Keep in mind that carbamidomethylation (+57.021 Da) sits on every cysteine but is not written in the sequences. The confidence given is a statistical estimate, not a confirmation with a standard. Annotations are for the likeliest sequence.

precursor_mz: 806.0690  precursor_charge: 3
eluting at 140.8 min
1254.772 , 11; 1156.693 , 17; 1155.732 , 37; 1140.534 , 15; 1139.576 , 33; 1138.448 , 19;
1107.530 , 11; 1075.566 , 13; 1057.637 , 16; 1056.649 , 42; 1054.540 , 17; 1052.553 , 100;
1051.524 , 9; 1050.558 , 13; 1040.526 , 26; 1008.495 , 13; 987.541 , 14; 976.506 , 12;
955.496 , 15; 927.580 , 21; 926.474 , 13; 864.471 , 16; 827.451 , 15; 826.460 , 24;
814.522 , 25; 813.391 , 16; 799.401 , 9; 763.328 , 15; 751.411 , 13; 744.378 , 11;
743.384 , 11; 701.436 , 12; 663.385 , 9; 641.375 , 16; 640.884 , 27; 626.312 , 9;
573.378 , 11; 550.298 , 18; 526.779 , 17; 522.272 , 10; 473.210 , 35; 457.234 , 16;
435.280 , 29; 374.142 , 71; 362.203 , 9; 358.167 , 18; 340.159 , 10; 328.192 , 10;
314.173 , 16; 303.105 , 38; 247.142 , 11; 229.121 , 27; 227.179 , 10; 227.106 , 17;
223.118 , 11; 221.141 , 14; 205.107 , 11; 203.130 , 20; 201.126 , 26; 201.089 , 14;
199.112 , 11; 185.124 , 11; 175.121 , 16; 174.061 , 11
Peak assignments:
175.121	y1
435.280	y3
550.298	y4
663.385	y5
826.460	y6
955.496	y7
1052.553	y8
526.779	y8(2+)
247.142	b2
1138.448	b9
Sequence: VFIMDNCEELIPEYLN(deam)FIR
Confidence in the match: 0.98
Not ruled out: none in contention
PTMs: deamidation on N16 | Monoisotopic mass: 2415.1491 Da | Precursor error: +14.9 ppm | Bond coverage: 9 of 18 | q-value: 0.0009 | From protein: Heat shock protein HSP 90-alpha (HSP90AA1, P07900) | Residues: 368-386 | Neutral mass: 2415.185 Da | Residues whose order the peaks leave open: V1-F2, I3-E9, F17-I18

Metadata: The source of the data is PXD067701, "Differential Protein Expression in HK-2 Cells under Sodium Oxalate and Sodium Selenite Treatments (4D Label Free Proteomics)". The sample is from Homo sapiens. Conditions of this sample: strain: HK-2; material: cells. Proteolytic enzyme: trypsin. Instrument: Q Exactive (fragmentation by HCD).